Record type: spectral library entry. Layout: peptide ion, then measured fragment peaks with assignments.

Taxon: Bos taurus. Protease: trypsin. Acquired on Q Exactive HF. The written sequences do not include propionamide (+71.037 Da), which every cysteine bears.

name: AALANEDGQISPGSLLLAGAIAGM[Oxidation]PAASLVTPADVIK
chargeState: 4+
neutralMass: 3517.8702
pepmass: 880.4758
mzs: [242.114, 242.150, 256.166, 276.102, 284.125, 313.189, 327.203, 337.189, 355.199, 383.193, 389.184, 404.158, 424.218, 441.246, 444.193, 453.247, 468.284, 484.240, 517.245, 537.301, 553.264, 555.314, 570.285, 588.284, 641.380, 642.383, 652.405, 685.326, 703.848, 709.427, 712.858, 714.886, 743.430, 743.894, 769.395, 769.900, 780.459, 826.441, 842.501, 853.360, 861.458, 867.490, 870.399, 872.421, 889.960, 955.580, 966.453, 983.478, 1014.609, 1042.617, 1044.587, 1052.504, 1070.519, 1072.493, 1113.661, 1157.617, 1165.582, 1281.744, 1293.610, 1406.698, 1424.688, 1486.778, 1537.797, 1538.803]
intensities: [12, 22, 18, 9, 10, 13, 15, 11, 14, 9, 15, 10, 13, 11, 10, 11, 19, 10, 11, 10, 12, 13, 9, 10, 30, 70, 13, 17, 28, 9, 9, 10, 79, 10, 16, 18, 14, 10, 83, 10, 10, 10, 19, 11, 12, 23, 18, 63, 11, 50, 12, 21, 49, 9, 33, 11, 9, 100, 13, 13, 13, 10, 9, 11]
ann: ["int. SPG", "int. QI", "b3", "int. AGM[Oxidation]", "int. PAD", "int. LAGA", "b4", null, "int. ISPG", "int. PADV", "int. IAGM[Oxidation]", null, "b5-NH3", "b5", null, null, "int. PGSLL", null, null, null, "b6-NH3", null, "b6", null, "y13^2+", "y6", null, "b7", null, null, null, "y14^2+", "y7", null, null, null, null, null, "y8", "b9-NH3", null, null, "b9", null, null, "y9", "b10-NH3", "b10", null, "y10", null, "b11-H2O", "b11", null, "y11", null, null, "y13", "b14-H2O", "b15-H2O", "b15", null, "b16", "y16-H2O"]
Confidence in the match: 99%

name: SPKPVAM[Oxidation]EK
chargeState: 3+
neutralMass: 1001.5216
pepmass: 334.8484
mzs: [70.066, 72.081, 74.061, 84.045, 84.081, 86.097, 89.071, 101.071, 102.056, 110.072, 115.087, 129.103, 130.087, 136.075, 143.118, 145.097, 147.113, 155.082, 157.097, 157.134, 166.050, 175.119, 183.076, 185.092, 197.645, 200.103, 226.156, 240.134, 241.161, 244.165, 246.181, 258.144, 276.155, 284.505, 295.176, 297.228, 303.567, 305.838, 323.169, 327.215, 387.189, 393.215, 394.284, 398.289, 401.725, 407.711, 409.728, 410.233, 423.189, 426.283, 430.228, 456.749, 457.242, 465.757, 468.209, 494.229, 509.313, 541.345, 543.254, 626.348, 654.279, 690.346, 739.375, 767.371]
intensities: [85, 34, 18, 19, 75, 54, 19, 9, 11, 15, 6, 100, 27, 6, 10, 6, 49, 7, 9, 7, 8, 14, 12, 7, 23, 8, 22, 5, 37, 22, 5, 8, 5, 10, 6, 6, 7, 16, 14, 8, 5, 5, 6, 17, 33, 6, 7, 7, 14, 50, 14, 5, 44, 16, 5, 17, 5, 8, 12, 12, 6, 21, 5, 5]
ann: ["immonium P", "immonium V", "y1^2+", "immonium E-H2O", "immonium K-NH3", null, null, null, "immonium E", null, null, "y1-H2O", "y1-NH3", null, null, null, "y1", null, "b3^2+", null, null, null, null, "b2", null, null, null, null, null, null, null, "y2-H2O", "y2", null, "b3-H2O", null, null, "y8^3+", null, null, null, "b4-NH3", null, null, null, null, "y7^2+", "b4", "y3", null, "y4-CH4SO", null, null, null, null, "y4", "b5", null, null, "y6-CH4SO", null, "y6", null, null]
Confidence in the match: 99%